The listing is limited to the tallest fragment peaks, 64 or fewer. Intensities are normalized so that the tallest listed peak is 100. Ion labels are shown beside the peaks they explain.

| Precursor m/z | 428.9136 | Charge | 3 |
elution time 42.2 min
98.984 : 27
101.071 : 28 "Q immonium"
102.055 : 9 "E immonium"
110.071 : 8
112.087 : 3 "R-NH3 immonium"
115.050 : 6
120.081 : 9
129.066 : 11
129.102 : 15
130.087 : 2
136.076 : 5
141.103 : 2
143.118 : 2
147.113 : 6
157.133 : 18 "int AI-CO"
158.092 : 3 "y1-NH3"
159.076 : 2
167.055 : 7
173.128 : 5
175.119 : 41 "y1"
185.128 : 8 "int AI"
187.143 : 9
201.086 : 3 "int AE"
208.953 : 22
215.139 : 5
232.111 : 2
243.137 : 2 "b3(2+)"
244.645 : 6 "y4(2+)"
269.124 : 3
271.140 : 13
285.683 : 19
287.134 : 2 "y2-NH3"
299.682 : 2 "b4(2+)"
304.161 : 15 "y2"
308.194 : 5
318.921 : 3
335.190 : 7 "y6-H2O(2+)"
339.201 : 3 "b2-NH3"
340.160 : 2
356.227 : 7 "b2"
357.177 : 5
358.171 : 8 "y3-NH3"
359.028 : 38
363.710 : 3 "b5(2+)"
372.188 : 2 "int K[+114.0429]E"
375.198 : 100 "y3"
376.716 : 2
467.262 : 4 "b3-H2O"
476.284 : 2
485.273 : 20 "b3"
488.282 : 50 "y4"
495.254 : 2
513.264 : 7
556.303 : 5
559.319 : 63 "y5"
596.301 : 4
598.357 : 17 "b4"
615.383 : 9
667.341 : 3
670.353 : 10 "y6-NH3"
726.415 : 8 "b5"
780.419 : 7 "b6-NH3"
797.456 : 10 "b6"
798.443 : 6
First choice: LK[+114.0429]ELQAIAER (prob. 99%)
Elemental formula: C55H97N17O18; Monoisotopic mass: 1283.7197 Da; Precursor error: -0.6 ppm; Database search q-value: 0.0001; Source protein: Voltage-gated potassium channel subunit beta-2 (Kcnab2, P62482); Position in protein: 289-298; Species: Mus musculus; Measured neutral mass: 1283.719 Da

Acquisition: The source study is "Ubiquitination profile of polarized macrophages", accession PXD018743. Organism(s): Mus musculus. Urea lysis, DTT reduction, iodoacetamide alkylation, trypsin digestion, C18 desalting, K-ε-GG antibody enrichment (PTMScan); nanoLC on 30 cm C18 column, Q Exactive Plus data-dependent top 10, positive mode. Experimental condition: material: macrophages; treatment: vehicle (PBS); extract: K-ε-GG ubiquitin remnant peptide enrichment. Digestion: trypsin. The technique used to fragment the peptides was HCD.